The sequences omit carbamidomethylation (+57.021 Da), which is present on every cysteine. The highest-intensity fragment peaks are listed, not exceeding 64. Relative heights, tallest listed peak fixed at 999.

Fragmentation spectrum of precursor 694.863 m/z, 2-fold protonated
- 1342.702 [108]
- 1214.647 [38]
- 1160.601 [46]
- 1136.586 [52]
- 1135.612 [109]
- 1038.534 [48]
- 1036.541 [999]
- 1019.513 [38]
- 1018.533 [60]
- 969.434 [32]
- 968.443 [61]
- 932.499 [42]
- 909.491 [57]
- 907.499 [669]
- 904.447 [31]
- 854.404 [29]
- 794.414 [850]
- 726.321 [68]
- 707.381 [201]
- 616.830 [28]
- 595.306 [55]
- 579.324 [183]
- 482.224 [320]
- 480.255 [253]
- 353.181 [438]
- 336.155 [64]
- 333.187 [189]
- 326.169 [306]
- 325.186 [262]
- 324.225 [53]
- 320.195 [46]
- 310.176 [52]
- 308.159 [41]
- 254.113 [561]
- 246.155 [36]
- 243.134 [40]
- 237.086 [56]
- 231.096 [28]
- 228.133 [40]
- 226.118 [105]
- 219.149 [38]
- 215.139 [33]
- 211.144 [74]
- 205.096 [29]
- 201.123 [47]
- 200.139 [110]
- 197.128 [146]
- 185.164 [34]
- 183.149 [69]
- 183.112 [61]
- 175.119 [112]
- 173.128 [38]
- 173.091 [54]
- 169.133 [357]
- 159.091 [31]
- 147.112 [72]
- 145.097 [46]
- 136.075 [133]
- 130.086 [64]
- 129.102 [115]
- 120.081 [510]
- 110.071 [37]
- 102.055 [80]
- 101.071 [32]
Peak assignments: 175.119 = y_1; 246.155 = y_2; 333.187 = y_3; 480.255 = y_4; 579.324 = y_5; 707.381 = y_6; 794.414 = y_7; 907.499 = y_8; 1036.541 = y_9; 1135.612 = y_10; 616.830 = y_11++; 254.113 = b_2; 353.181 = b_3; 482.224 = b_4; 595.306 = b_5; 1018.533 = y_9-H2O; 1019.513 = y_9-NH3; 1214.647 = y_11-H2O; 237.086 = b_2-NH3; 336.155 = b_3-NH3; 226.118 = a_2; 325.186 = a_3; 169.133 = int PV-CO; 173.128 = int LS-CO; 183.112 = int LS-H2O; 197.128 = int PV; 200.139 = int QV-CO; 201.123 = int LS; 215.139 = int EL-CO; 228.133 = int QV; 243.134 = int EL; 308.159 = int PVE-H2O; 326.169 = int PVE; 101.071 = Q immonium; 102.055 = E immonium; 120.081 = F immonium
Proposed peptide: [Formyl]-QPVELSQVFSAR
Estimated probability: 90%
Close rivals: -
Chemical formula: C61H97N17O20
Intensity explained: 83%
From protein: Aminopeptidase (SAMN05444388_101787, A0A1M6Q3V5)
Residues: 85-96
Organism: Flavobacterium johnsoniae
Measured neutral mass: 1387.711 Da

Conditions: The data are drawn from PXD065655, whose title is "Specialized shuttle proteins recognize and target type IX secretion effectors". The sample under study is from Flavobacterium johnsoniae. The sample: strain: CJ1827 (streptomycin-resistant derivative of ATCC 17061); material: cell lysate; medium: Casitone Yeast Extract (CYE); extract: anti-GFP co-immunoprecipitation after DSSO cross-linking. The peptides result from digestion with trypsin. Instrument = Q Exactive Plus. The peak lists were processed by MaxQuant, which moves fragments of known charge to their 1+ m/z.